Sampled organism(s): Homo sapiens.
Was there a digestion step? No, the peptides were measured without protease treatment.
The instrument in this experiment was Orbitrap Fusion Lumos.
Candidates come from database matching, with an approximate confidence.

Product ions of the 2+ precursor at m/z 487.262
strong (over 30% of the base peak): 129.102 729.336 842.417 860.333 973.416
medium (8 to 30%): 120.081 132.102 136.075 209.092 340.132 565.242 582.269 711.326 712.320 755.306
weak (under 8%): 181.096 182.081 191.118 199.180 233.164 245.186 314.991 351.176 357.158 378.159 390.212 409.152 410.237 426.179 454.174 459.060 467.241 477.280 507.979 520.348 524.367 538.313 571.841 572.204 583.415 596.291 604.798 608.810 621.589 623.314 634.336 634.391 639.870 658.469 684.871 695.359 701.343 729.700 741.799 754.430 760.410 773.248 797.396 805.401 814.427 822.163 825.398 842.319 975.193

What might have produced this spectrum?
1. (-17.03)-QPMNKFLL: 0.99

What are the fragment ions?
y1	132.102
y2	245.186
y4	520.348
y5	634.391
b2	209.092
b3	340.132
b4	454.174
b5	582.269
b6	729.336
b7	842.417
b5-NH3	565.242
b6-H2O	711.326
b7-NH3	825.398
a2	181.096
a4	426.179
a6	701.343
a7	814.427
internal NKF	390.212
imm F	120.081